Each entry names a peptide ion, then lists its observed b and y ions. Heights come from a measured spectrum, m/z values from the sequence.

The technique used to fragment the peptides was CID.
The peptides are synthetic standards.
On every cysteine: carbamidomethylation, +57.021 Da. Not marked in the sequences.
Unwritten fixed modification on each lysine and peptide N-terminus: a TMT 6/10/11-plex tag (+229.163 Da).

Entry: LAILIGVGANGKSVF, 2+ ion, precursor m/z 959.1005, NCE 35
343.254;17 b1
352.187;1 y3
414.291;31 b2
527.375;55 b3
554.322;2 y9^2
582.832;1 y10^2
639.374;7 y11^2
640.460;82 b4
695.916;4 y12^2
709.445;7 y4
752.458;7 y13^2
753.544;72 b5
766.466;24 y5
783.511;28 b12^2
787.977;3 y14^2
810.565;53 b6
827.027;53 b13^2
876.561;91 b14^2
880.509;28 y6
909.633;56 b7
951.546;6 y7
966.655;8 b8
1008.568;62 y8
1037.692;8 b9
1107.636;26 y9
1151.735;6 b10
1164.657;100 y10
1208.756;5 b11
1277.741;43 y11
1390.826;34 y12
1503.910;8 y13
1574.947;11 y14

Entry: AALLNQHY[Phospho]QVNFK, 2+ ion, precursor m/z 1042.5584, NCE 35
301.207;11 b1
372.244;25 b2
376.276;100 y1
485.328;28 b3
489.290;11 b7^2
523.344;20 y2
554.276;11 y6^2
598.413;27 b4
610.805;9 b8^2
622.805;14 y7^2
637.387;24 y3
674.834;7 b9^2
712.456;40 b5
736.456;16 y4
743.856;44 y9^2
781.390;10 b11^2
800.398;17 y10^2
840.514;52 b6
854.924;11 b12^2
856.940;25 y11^2
864.514;14 y5
892.458;44 y12^2
977.573;90 b7
1107.544;18 y6
1220.603;26 b8
1244.603;29 y7
1348.661;17 b9
1372.661;4 y8
1447.730;25 b10
1486.704;25 y9
1561.773;14 b11
1599.788;13 y10
1708.841;34 b12
1712.872;11 y11
1783.909;5 y12

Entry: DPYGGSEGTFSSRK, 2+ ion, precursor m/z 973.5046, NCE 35
345.197;6 b1
376.276;1 y1
506.293;1 y7^2
662.335;1 b4
671.352;1 y11^2
785.870;1 b13^2
801.410;100 y13^2
935.431;4 b7
1011.578;5 y7
1341.696;2 y11
1601.812;10 y13

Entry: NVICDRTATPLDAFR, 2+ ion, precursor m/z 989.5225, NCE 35
344.213;6 b1
393.224;69 y3
443.282;12 b2
508.251;3 y4
544.790;3 b7^2
556.366;12 b3
574.315;8 y10^2
621.336;2 y5
630.832;3 b9^2
711.843;2 y12^2
716.396;5 b4
718.388;17 y6
735.900;4 b11^2
768.385;3 y13^2
793.414;38 b12^2
817.920;8 y14^2
819.436;6 y7
828.932;10 b13^2
831.423;100 b5
890.473;8 y8
902.467;22 b14^2
991.521;6 y9
1088.572;7 b7
1147.622;32 y10
1159.609;5 b8
1260.657;8 b9
1262.649;2 y11
1470.794;4 b11
1585.821;94 b12
1656.858;2 b13
1803.926;10 b14

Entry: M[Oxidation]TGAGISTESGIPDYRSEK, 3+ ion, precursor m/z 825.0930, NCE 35
374.729;2 y4^2
376.276;5 y1
377.206;3 b1
456.261;100 y5^2
505.318;2 y2
562.301;16 y7^2
592.350;7 y3
606.312;2 b4
647.354;2 y9^2
663.333;2 b5
690.870;18 y10^2
748.451;2 y4
755.391;3 y11^2
776.417;5 b6
805.915;4 y12^2
849.431;6 y13^2
863.449;2 b7
905.973;1 y14^2
911.515;5 y5
934.484;6 y15^2
941.464;1 b16^2
970.002;2 y16^2
998.513;13 y17^2
1026.542;2 y6
1049.502;14 b18^2
1093.540;5 b9
1123.594;13 y7
1237.593;3 b11
1293.700;1 y9
1350.677;5 b12
1562.757;16 b14

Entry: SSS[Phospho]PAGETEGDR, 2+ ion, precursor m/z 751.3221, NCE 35
317.202;4 b1
347.167;7 y3
404.234;2 b2
476.210;2 y4
571.233;4 b3
577.258;11 y5
706.300;7 y6
739.323;5 b5
763.322;9 y7
796.344;2 b6
834.359;1 y8
925.387;6 b7
931.412;100 y9
1155.477;3 b9
1185.442;1 y11
1212.498;2 b10
1327.525;7 b11

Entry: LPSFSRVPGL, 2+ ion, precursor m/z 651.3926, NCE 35
286.176;6 y3
314.692;1 y6^2
343.254;35 b1
385.245;1 y4
459.274;27 b6^2
480.269;1 y9^2
508.808;10 b7^2
527.339;3 b3
541.346;2 y5
557.335;1 b8^2
585.845;3 b9^2
628.378;4 y6
674.407;5 b4
761.440;2 b5
775.446;2 y7
862.478;3 y8
917.541;1 b6
959.531;100 y9
1016.609;2 b7

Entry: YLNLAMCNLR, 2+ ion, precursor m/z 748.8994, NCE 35
393.234;60 b1
402.246;20 y3
506.318;40 b2
562.277;30 y4
620.361;70 b3
693.317;60 y5
733.445;100 b4
764.354;60 y6
804.482;90 b5
877.438;40 y7
935.522;60 b6
991.481;80 y8
1095.553;30 b7
1104.565;80 y9
1209.596;20 b8
1322.680;40 b9

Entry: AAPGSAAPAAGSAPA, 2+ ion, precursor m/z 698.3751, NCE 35
258.145;23 y3
301.207;41 b1
345.177;27 y4
372.244;86 b2
402.198;9 y5
469.297;14 b3
473.235;18 y6
526.319;59 b4
544.273;9 y7
613.351;27 b5
641.325;82 y8
712.362;9 y9
755.425;59 b7
783.400;5 y10
870.432;9 y11
923.515;23 b9
994.552;9 b10
1024.506;14 y13
1051.573;18 b11
1095.543;9 y14
1138.605;64 b12
1209.642;100 b13

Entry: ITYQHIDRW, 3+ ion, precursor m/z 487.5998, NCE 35
295.158;3 y4^2
343.254;6 b1
361.198;22 y2
363.688;45 y5^2
427.717;6 y6^2
436.745;63 b5^2
444.302;30 b2
476.225;64 y3
493.287;1 b6^2
550.801;25 b7^2
559.773;3 y8^2
589.309;100 y4
607.365;40 b3
628.851;34 b8^2
726.368;57 y5
735.424;82 b4
854.427;1 y6
872.483;3 b5

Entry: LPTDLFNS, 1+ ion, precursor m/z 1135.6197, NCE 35
343.254;9 b1
541.355;4 b3
656.382;100 b4
769.466;32 b5
793.373;43 y7
916.534;42 b6
1030.577;47 b7